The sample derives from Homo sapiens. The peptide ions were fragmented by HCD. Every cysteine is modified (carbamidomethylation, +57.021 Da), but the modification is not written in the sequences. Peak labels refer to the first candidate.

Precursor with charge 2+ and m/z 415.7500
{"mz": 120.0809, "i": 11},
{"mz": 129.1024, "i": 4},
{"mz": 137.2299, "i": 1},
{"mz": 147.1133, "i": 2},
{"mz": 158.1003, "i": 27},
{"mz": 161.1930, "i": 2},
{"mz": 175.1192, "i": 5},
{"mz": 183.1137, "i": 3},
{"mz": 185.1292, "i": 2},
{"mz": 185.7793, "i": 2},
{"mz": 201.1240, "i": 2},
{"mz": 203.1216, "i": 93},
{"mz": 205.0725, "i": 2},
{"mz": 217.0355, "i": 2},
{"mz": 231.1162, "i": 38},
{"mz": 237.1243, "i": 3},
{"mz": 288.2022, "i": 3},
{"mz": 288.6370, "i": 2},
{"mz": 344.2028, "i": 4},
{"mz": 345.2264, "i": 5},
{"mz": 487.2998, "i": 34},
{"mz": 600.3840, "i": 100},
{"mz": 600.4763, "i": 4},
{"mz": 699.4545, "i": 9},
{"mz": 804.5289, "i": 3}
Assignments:
y1 175.1192
LA internal 185.1292
a2 203.1216
b2 231.1162
y2 288.2022
b3 344.2028
y3 345.2264
y5 487.2998
y6 600.3840
y7 699.4545
Candidate peptides:
* MVLAAGLR | 99%
Modified residues: none
Chemical formula: C36H67N11O9S
Precursor error: +1.3 ppm
Matched intensity: 81%
Bonds covered: 6 of 7
Protein's organism: Homo sapiens
Stretches of unproven order: none